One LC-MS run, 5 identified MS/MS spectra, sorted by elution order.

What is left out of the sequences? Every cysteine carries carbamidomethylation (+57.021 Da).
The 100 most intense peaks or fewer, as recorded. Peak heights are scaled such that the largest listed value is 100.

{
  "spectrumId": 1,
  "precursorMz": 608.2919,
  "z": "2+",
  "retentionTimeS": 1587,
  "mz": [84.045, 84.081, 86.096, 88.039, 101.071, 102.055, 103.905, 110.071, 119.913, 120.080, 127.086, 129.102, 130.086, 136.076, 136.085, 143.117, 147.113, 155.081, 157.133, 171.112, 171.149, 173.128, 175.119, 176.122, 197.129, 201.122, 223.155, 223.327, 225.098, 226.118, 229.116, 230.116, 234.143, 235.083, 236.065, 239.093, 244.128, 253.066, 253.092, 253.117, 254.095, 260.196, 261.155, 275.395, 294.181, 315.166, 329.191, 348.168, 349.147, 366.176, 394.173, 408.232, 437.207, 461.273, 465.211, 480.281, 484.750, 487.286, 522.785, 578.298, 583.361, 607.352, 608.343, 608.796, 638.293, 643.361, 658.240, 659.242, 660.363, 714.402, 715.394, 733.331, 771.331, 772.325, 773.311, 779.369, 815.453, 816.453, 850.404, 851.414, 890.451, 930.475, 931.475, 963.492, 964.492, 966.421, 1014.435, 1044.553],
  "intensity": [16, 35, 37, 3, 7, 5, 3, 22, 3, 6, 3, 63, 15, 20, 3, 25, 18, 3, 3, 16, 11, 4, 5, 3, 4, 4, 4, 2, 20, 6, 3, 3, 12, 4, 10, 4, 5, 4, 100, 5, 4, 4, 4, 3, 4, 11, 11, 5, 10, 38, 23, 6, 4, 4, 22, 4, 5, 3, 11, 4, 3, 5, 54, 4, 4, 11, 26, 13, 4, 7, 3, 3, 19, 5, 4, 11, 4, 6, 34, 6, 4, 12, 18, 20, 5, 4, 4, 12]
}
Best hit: DHLASNIACSK (high)
Molecular formula: C49H82N16O18S
Calculated mass: 1214.5714 Da
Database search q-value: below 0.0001
Measured neutral mass: 1214.569 Da
Labelled peaks: 253.092 = b2, 129.102 = y1-H2O, 366.176 = b3, 86.096 = Imm-L/I, 84.081 = Imm-K-NH3, 850.404 = y8, 394.173 = y3, 110.071 = Imm-H, 465.211 = y4, 963.492 = y9, 225.098 = a2, 147.113 = y1, 130.086 = y1-NH3, 234.143 = y2, 315.166 = internal-SNI, 779.369 = y7, 851.414 = y8 13C, 348.168 = b3-H2O, 964.492 = y9 13C, 254.095 = b2 13C, 235.083 = b2-H2O, 638.293 = b6, 578.298 = y5, 437.207 = b4, 88.039 = a1

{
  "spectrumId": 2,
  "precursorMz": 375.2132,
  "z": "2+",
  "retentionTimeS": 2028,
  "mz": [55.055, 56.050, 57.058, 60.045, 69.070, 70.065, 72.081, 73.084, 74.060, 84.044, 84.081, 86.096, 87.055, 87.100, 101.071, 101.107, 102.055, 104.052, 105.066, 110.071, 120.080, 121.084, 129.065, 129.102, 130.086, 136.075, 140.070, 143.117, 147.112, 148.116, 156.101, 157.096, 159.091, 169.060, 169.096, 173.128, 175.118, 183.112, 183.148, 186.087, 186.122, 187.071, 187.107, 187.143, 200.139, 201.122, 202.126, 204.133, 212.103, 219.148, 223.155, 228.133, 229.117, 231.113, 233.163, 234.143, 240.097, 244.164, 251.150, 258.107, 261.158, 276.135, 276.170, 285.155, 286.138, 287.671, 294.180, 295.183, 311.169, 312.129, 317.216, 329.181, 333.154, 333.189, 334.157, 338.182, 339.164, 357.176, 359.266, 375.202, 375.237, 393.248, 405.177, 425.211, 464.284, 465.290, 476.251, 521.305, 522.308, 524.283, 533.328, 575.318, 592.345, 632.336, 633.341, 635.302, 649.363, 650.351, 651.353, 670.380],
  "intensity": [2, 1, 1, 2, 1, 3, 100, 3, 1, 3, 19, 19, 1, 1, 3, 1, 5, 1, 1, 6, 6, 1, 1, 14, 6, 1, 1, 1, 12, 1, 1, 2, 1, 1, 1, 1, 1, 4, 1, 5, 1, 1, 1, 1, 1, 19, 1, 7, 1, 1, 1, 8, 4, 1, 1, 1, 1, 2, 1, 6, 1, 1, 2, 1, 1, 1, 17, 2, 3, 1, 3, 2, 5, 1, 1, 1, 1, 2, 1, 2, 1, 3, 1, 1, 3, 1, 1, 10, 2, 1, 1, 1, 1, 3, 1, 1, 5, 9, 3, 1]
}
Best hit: VEGAVFK (high)
Molecular formula: C35H56N8O10
Calculated mass: 748.4119 Da
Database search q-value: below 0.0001
Measured neutral mass: 748.412 Da
Labelled peaks: 72.081 = Imm-V, 201.122 = a2, 84.081 = Imm-K-NH3, 294.180 = y2, 129.102 = y1-H2O, 147.112 = y1, 521.305 = y5, 650.351 = y6, 228.133 = internal-GAV, 120.080 = Imm-F, 130.086 = y1-NH3, 258.107 = internal-EGA, 102.055 = Imm-E, 229.117 = b2, 84.044 = Imm-E-H2O, 393.248 = y3, 464.284 = y4, 101.071 = internal-GA-CO, 632.336 = y6-H2O, 651.353 = y6 13C, 73.084 = Imm-V 13C, 276.170 = y2-H2O, 522.308 = y5 13C, 295.183 = y2 13C, 329.181 = a4, 357.176 = b4, 375.202 = internal-GAVF, 339.164 = b4-H2O, 101.107 = Imm-K, 129.065 = internal-GA, 375.237 = y3-H2O, 240.097 = internal-EGA-H2O, 187.071 = internal-EG, 465.290 = y4 13C, 202.126 = a2 13C, 633.341 = y6-H2O 13C, 286.138 = b3, 169.060 = internal-EG-H2O, 261.158 = y5 2+, 148.116 = y1 13C, 121.084 = Imm-F 13C
Likely also present: VGQFIGK/2 at m/z 374.72, with 157.096 = b2, 204.133 = y2, 285.155 = b3, 317.216 = y3, 592.345 = y5, 649.363 = y6

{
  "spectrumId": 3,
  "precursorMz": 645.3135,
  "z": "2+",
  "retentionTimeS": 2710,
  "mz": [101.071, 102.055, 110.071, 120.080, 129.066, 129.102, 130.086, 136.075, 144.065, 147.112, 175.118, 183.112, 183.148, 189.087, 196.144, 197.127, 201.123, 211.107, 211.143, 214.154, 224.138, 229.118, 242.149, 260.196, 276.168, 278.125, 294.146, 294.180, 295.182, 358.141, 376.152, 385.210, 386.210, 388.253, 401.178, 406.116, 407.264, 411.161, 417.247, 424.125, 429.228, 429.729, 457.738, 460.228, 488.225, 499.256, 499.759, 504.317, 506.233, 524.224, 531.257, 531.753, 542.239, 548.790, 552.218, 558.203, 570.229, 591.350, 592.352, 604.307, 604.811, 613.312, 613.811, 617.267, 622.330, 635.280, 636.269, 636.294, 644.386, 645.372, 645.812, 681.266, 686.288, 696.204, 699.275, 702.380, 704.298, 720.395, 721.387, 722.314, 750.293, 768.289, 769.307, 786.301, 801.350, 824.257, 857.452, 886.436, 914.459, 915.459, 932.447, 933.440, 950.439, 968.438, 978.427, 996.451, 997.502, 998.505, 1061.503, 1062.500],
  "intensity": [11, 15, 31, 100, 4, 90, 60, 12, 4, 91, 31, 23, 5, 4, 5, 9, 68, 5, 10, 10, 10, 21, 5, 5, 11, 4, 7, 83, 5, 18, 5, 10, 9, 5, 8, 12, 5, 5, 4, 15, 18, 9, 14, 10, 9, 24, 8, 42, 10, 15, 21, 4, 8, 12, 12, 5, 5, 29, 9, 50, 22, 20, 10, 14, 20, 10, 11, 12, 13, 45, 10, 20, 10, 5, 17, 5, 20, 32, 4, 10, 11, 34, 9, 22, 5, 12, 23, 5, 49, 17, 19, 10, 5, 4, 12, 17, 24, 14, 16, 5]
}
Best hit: EVM[Oxidation]GHESPLFK (high)
Molecular formula: C57H88N14O18S
Calculated mass: 1288.6122 Da
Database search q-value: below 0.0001
Measured neutral mass: 1288.612 Da
Labelled peaks: 120.080 = Imm-F, 147.112 = y1, 129.102 = y1-H2O, 294.180 = y2, 201.123 = a2, 130.086 = y1-NH3, 914.459 = y8, 504.317 = y4, 768.289 = b7-H2O, 720.395 = y6, 110.071 = Imm-H, 591.350 = y5, 997.502 = y9-CH4SO, 499.256 = y9-CH4SO 2+, 857.452 = y7, 786.301 = b7, 531.257 = y9 2+, 229.118 = b2, 681.266 = b6-H2O, 613.312 = p-CH4SO 2+, 932.447 = b9-CH4SO, 429.228 = y7 2+, 358.141 = b3-H2O, 915.459 = y8 13C, 699.275 = b6, 996.451 = b9, 1061.503 = y9, 102.055 = a1, 998.505 = y9-CH4SO 13C, 457.738 = y8 2+, 978.427 = b9-H2O, 552.218 = b5-H2O, 276.168 = y2-H2O, 613.811 = p-CH4SO 2+ 13C, 722.314 = b7-CH4SO, 506.233 = b5-CH4SO, 635.280 = b6-CH4SO, 211.143 = internal-PL, 429.729 = y7 2+ 13C, 592.352 = y5 13C, 499.759 = y9-CH4SO 2+ 13C, 542.239 = a5, 295.182 = y2 13C, 211.107 = b2-H2O, 407.264 = y3, 570.229 = b5, 183.148 = internal-PL-CO, 376.152 = b3, 411.161 = internal-GHES, 1062.500 = y9 13C, 702.380 = y6-H2O, 531.753 = y9 2+ 13C

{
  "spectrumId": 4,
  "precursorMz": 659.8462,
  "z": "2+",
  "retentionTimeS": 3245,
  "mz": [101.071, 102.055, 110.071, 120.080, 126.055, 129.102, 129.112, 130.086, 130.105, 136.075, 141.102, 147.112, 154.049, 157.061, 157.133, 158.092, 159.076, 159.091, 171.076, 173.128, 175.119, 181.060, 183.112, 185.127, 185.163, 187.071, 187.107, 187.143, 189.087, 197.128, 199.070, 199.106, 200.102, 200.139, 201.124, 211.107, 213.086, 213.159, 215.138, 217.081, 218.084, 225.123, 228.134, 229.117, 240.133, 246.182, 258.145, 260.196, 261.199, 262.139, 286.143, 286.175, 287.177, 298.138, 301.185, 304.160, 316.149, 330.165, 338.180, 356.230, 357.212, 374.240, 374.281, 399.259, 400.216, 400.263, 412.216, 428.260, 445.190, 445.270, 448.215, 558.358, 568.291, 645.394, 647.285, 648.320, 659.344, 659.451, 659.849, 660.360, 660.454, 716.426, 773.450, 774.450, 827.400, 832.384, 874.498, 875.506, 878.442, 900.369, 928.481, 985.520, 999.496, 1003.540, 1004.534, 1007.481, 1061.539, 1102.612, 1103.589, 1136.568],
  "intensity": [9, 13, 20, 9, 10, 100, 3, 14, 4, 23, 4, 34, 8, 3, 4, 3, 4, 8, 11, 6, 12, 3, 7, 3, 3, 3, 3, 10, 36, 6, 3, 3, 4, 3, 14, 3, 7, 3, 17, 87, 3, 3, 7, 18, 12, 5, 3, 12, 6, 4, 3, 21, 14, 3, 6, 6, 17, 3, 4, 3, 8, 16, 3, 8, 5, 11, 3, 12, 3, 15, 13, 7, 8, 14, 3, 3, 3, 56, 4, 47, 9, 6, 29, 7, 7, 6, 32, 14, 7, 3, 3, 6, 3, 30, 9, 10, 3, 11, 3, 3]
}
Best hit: SEVETGASLAQVK (high)
Molecular formula: C55H95N15O22
Calculated mass: 1317.6776 Da
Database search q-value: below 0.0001
Measured neutral mass: 1317.678 Da
Labelled peaks: 129.102 = y1-H2O, 217.081 = b2, 189.087 = a2, 147.112 = y1, 874.498 = y9, 1003.540 = y10, 773.450 = y8, 316.149 = b3, 374.240 = y3, 445.270 = y4, 130.086 = y1-NH3, 645.394 = y6, 875.506 = y9 13C, 102.055 = Imm-E, 1102.612 = y11, 101.071 = Imm-Q, 357.212 = y3-NH3, 774.450 = y8 13C, 558.358 = y5, 985.520 = y10-H2O, 716.426 = y7, 400.216 = internal-SLAQ, 246.182 = y2, 659.849 = p 2+, 130.105 = y1-H2O 13C, 199.070 = b2-H2O, 218.084 = b2 13C, 356.230 = y3-H2O, 445.190 = b4, 330.165 = internal-VET, 298.138 = b3-H2O

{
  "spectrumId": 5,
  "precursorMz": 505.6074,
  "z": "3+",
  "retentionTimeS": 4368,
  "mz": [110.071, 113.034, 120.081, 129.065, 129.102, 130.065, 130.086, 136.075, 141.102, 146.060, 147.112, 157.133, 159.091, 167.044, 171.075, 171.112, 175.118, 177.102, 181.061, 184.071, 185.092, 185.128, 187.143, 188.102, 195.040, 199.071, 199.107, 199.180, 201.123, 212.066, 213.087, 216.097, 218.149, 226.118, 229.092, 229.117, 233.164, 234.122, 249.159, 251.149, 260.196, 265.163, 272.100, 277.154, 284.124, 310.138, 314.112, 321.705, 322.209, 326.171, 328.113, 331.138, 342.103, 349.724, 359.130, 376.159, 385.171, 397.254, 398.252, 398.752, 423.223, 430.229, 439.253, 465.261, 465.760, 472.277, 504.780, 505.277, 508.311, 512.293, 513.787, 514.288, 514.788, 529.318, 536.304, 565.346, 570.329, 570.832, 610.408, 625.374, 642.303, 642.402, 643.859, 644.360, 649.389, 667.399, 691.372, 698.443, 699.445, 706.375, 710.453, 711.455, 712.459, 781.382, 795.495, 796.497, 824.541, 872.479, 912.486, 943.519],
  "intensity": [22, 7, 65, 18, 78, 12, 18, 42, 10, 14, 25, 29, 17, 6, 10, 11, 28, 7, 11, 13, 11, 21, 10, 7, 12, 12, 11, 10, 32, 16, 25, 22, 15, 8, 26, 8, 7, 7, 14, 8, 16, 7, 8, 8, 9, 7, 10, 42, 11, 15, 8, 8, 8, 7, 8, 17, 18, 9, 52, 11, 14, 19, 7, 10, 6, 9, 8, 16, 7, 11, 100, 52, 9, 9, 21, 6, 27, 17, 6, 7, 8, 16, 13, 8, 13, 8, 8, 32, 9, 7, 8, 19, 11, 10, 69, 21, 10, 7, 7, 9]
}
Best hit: NNFLPTADLPTRR (high)
Molecular formula: C66H107N21O20
Calculated mass: 1513.8001 Da
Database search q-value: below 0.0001
Measured neutral mass: 1513.800 Da
Labelled peaks: 513.787 = y9 2+, 120.081 = Imm-F, 514.288 = y9 2+ 13C, 321.705 = y5 2+, 175.118 = y1, 570.329 = y10 2+, 229.092 = b2, 385.171 = internal-PTAD, 376.159 = b3, 570.832 = y10 2+ 13C, 642.402 = y5, 212.066 = b2-NH3, 326.171 = internal-DLP, 643.859 = y11 2+, 512.293 = y4-NH3, 322.209 = y5 2+ 13C, 465.261 = y8 2+, 514.788 = y9 2+ 13C2, 529.318 = y4, 644.360 = y11 2+ 13C, 359.130 = b3-NH3, 265.163 = y4 2+, 912.486 = y8-NH3, 625.374 = y5-NH3, 465.760 = y8 2+ 13C

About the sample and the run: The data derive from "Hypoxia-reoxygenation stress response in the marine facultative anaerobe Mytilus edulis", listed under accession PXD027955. Species of origin: Mytilus edulis. Conditions of this sample: material: digestive gland mitochondria; extract: phosphoprotein enrichment; treatment: hypoxia-reoxygenation (10 min anoxia, 15 min reoxygenation). Proteins were digested with trypsin. The experiment used Q Exactive as its mass spectrometer.